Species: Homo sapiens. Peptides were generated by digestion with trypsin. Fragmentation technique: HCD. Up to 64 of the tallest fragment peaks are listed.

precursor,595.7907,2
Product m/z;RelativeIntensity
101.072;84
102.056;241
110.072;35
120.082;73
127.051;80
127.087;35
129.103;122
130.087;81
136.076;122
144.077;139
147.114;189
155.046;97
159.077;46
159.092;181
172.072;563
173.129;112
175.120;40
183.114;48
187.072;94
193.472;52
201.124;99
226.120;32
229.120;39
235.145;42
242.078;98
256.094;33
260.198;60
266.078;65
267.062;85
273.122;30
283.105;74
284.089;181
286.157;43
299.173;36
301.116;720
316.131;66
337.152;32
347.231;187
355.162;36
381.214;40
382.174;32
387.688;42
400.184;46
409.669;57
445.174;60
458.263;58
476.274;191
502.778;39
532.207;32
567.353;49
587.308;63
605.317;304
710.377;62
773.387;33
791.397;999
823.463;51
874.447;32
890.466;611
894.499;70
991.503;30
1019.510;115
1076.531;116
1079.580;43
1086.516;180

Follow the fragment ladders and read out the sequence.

The precursor m/z of 595.7907 at charge 2+ translates to a neutral mass of 1189.567 Da.

The y series goes from the C-terminus, and its starting value is water plus a proton (19.018):
y1 147.114: +128.096 = K
y2 260.198: +113.084 = L/I
y3 347.231: +87.033 = S
y4 476.274: +129.043 = E
y5 605.317: +129.043 = E
y6 791.397: +186.080 = W
y7 890.466: +99.069 = V
y8 1019.510: +129.044 = maybe E
y9 1076.531: +57.021 = G
Last y ion to MH+: 114.04 = N

With a proton (1.007) as the starting point, the b ladder from the N-terminus reads:
b2 172.072: +171.065 = a gap that fits G + N (order open)
b3 301.116: +129.044 = maybe E
b4 400.184: +99.068 = V

Sequence with mass gaps: NG(129.044 Da)VWEESLK. Leu and Ile weigh the same, so both are written L.

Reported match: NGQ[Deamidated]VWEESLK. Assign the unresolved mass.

129.044: Q[Deamidated], 129.043 by calculation
Its calculated mass is 1189.562 Da, and the precursor gives 1189.567.

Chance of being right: 99%
Explained peaks: 147.114 = y(1), 260.198 = y(2), 347.231 = y(3), 476.274 = y(4), 605.317 = y(5), 791.397 = y(6), 890.466 = y(7), 1019.510 = y(8), 1076.531 = y(9), 172.072 = b(2), 301.116 = b(3), 400.184 = b(4), 129.103 = y(1)-H2O, 130.087 = y(1)-NH3, 458.263 = y(4)-H2O, 587.308 = y(5)-H2O, 773.387 = y(6)-H2O, 387.688 = y(6)-NH3^2+, 155.046 = b(2)-NH3, 283.105 = b(3)-H2O, 284.089 = b(3)-NH3, 382.174 = b(4)-H2O, 144.077 = a(2), 273.122 = a(3), 159.077 = int(GQ[Deamidated]-CO), 173.129 = int(SL-CO), 183.114 = int(SL-H2O), 187.072 = int(GQ[Deamidated]), 201.124 = int(SL), 229.120 = int(Q[Deamidated]V), 286.157 = int(VW), 316.131 = int(WE), 445.174 = int(WEE), 532.207 = int(WEES), 102.056 = imm E, 159.092 = imm W